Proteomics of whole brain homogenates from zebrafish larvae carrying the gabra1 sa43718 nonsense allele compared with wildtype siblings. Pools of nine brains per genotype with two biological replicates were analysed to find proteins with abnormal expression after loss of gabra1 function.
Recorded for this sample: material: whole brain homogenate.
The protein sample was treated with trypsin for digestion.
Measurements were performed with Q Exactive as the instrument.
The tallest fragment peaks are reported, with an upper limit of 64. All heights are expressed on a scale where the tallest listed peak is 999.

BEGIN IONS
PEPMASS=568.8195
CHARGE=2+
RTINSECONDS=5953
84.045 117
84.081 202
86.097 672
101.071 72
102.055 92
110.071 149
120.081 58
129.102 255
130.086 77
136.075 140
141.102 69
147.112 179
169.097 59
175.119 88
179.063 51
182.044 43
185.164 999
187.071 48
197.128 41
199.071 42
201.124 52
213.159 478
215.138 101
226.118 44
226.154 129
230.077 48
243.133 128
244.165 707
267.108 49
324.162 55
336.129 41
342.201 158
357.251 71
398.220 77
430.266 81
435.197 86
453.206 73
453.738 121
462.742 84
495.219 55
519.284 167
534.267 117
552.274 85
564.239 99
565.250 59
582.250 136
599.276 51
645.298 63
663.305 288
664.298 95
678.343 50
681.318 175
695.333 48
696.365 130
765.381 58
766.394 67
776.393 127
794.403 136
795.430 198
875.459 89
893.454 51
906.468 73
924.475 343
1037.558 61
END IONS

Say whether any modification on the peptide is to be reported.
No, none to report.

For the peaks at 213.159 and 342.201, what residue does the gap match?
Subtraction gives 129.042, which matches the residue mass of glutamate (E) (129.043).

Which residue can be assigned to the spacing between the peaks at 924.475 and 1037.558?
Taking the difference yields 113.083, in agreement with leucine or isoleucine (L/I), residue mass 113.084.

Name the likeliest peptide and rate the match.
VLEVEHSVPK
Confidence: firm, 99%

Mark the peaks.
a2 (185.164) | y2 (244.165) | immonium L/I (86.097) | b2 (213.159) | y8 (924.475) | y1-H2O (129.102) | immonium K-NH3 (84.081) | y7 (795.430) | y1 (147.112) | y9^2+ (519.284) | b3 (342.201) | immonium H (110.071) | b7 (794.403) | y6 (696.365) | y2-H2O (226.154) | internal LE (243.133) | b7-H2O (776.393) | y8-H2O^2+ (453.738) | immonium E-H2O (84.045) | internal LE-CO (215.138) | immonium E (102.055) | b8-H2O (875.459) | y8^2+ (462.742) | y4 (430.266) | y7^2+ (398.220) | y1-NH3 (130.086) | internal VEHS (453.206) | y8-H2O (906.468) | y9 (1037.558) | internal EVEH (495.219) | internal EH (267.108) | internal VP (197.128)

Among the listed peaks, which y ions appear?
y1, y2, y4, y6, y7, y8 and y9.

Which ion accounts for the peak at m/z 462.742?
Identity of m/z 462.742: y8^2+ - the last 8 residues (EVEHSVPK), charge 2+.

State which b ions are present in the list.
b2, b3 and b7.

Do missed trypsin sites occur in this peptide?
Count: 0.